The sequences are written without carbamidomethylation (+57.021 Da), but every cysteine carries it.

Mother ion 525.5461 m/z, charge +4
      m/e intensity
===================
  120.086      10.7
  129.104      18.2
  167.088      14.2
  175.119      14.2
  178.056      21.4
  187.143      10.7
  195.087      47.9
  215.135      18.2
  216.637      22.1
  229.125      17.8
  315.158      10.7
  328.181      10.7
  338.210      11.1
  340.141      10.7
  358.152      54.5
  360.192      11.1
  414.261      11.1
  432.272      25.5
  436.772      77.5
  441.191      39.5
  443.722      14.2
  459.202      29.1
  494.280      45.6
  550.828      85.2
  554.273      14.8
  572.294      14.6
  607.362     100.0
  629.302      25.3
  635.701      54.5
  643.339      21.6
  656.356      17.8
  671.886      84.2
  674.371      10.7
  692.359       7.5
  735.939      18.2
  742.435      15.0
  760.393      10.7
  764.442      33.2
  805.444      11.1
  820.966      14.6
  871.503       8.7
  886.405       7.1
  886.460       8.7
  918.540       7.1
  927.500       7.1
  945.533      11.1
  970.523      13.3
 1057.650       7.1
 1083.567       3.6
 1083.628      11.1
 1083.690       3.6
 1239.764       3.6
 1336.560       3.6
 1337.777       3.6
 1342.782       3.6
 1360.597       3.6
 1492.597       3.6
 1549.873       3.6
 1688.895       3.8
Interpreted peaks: y1 175.119, y3 432.272, y3++ 216.637, y7++ 436.772, y8++ 494.280, y9++ 550.828, y10++ 607.362, y11 1342.782, y11++ 671.886, y12++ 735.939, y13++ 764.442, y15++ 871.503, y16+++ 635.701, b2 195.087, b3 358.152, b4 459.202, b6 629.302, b6++ 315.158, b8++ 443.722, y3-H2O 414.261, y5-NH3 643.339, y6-NH3 742.435, y8-NH3 970.523, y9-NH3 1083.628, b3-H2O 340.141, b4-H2O 441.191, b5-H2O 554.273
Peptide: GHYTIGKEIIDLVLDRTR
Confidence: 99%
Could also be: -
Molecular formula: C93H155N27O28
Calculated mass: 2098.1535 Da
Precursor mass error: +0.9 ppm
Share of listed intensity explained: 74%
Bond coverage: 12 of 17
Residues whose order the peaks leave open: G1-H2, L12-D15, R16-T17

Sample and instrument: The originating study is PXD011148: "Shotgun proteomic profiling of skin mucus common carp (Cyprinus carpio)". Sample: Cyprinus carpio. Experimental condition: material: skin mucus; treatment: Ichthyophthirius multifiliis exposure by cohabitation; time: 9 days post-exposure; group: exposed 9 days. The sample was digested using trypsin. The experiment used TripleTOF 5600 as its mass spectrometer.